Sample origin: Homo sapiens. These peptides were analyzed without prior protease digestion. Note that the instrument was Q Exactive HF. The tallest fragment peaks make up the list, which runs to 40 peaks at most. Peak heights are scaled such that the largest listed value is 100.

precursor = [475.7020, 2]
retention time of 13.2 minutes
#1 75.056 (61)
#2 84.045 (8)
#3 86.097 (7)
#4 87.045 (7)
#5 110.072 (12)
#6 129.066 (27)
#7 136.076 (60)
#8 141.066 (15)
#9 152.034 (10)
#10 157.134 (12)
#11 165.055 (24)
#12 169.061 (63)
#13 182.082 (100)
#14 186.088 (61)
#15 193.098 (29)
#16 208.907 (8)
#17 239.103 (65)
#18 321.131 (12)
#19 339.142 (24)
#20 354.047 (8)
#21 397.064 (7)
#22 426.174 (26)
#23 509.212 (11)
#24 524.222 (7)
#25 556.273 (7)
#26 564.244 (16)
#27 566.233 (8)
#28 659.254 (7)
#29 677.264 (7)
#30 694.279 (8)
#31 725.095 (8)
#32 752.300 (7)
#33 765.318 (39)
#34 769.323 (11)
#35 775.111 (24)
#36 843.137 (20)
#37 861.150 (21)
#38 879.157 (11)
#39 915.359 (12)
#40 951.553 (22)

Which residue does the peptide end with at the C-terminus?
Y = tyrosine.

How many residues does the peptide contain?
A total of 9 residues.

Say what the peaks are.
mz,ion
182.082,y1
239.103,y2
564.244,y5
765.318,y7
186.088,b2
524.222,b5
769.323,b8
169.061,b2-NH3
752.300,b8-NH3
321.131,int SNH-H2O
339.142,int SNH
426.174,int SNHS
84.045,imm. Q-NH3
110.072,imm. H
136.076,imm. Y

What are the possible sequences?
GQSNHSTGY
Conf.: 99%
Other contenders: n/a

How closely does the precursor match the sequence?
The m/z calculates to 475.7018, so the error is +0.5 ppm.